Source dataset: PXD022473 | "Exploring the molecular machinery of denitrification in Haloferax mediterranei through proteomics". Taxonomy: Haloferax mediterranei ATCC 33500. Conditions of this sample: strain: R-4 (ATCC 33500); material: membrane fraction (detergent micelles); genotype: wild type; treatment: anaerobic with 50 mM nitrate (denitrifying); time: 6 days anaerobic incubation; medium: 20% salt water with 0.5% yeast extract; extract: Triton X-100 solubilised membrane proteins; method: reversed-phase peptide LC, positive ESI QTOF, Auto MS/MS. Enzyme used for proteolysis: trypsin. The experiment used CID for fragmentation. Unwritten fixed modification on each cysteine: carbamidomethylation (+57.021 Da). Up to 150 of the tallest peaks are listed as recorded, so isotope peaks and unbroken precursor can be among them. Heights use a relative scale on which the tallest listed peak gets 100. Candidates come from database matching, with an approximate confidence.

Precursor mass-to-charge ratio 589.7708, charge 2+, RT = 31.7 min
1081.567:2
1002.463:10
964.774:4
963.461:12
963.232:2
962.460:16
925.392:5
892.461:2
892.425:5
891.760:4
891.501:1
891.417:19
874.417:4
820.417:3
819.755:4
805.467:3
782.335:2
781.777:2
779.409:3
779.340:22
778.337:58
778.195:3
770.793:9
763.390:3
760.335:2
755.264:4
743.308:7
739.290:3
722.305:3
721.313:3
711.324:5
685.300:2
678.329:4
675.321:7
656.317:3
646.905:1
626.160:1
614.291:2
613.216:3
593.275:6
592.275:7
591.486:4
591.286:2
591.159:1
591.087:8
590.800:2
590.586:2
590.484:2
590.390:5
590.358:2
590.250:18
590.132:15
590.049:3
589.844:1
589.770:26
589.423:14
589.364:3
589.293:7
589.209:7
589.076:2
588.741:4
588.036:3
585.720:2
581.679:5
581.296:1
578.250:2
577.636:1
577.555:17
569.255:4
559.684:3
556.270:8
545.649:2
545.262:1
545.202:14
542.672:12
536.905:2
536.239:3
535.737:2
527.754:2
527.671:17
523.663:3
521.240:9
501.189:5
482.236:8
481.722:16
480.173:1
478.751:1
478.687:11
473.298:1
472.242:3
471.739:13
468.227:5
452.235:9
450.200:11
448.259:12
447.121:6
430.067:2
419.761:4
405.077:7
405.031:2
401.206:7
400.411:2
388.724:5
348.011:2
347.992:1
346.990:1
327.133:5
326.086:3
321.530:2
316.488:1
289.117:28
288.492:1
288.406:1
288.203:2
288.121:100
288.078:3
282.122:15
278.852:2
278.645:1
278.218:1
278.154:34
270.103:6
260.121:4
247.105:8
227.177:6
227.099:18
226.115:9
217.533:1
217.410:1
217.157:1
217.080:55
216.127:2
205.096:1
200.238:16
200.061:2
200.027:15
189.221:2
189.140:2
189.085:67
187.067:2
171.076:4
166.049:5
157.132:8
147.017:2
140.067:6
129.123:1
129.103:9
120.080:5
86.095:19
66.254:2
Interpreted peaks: 278.154 (y2 +MK), 450.200 (y4 +GD), 521.240 (y5 +A), 592.275 (y6 +A), 721.313 (y7 +E), 778.337 (y8 +G), 891.417 (y9 +L), 962.460 (y10 +A), 217.080 (b2 +SE), 288.121 (b3 +A), 401.206 (b4 +L), 129.103 (y1-H2O), 760.335 (y8-H2O), 270.103 (b3-H2O), 569.255 (b6-H2O), 711.324 (b8-H2O), 189.085 (a2), 260.121 (a3), 589.770 (p++), 86.095 (imm L/I), 779.340 (y8 13C), 892.425 (y9 13C), 963.461 (y10 13C)
Best match: SEALGEAAGDMK
Estimated confidence: 99%
Other contenders: none found
Modified residues: none; Formula: C47H79N13O20S; Explained intensity: 45%; Cleavages seen: 8 of 11; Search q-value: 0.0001; Species: Haloferax mediterranei; Neutral mass: 1177.527 Da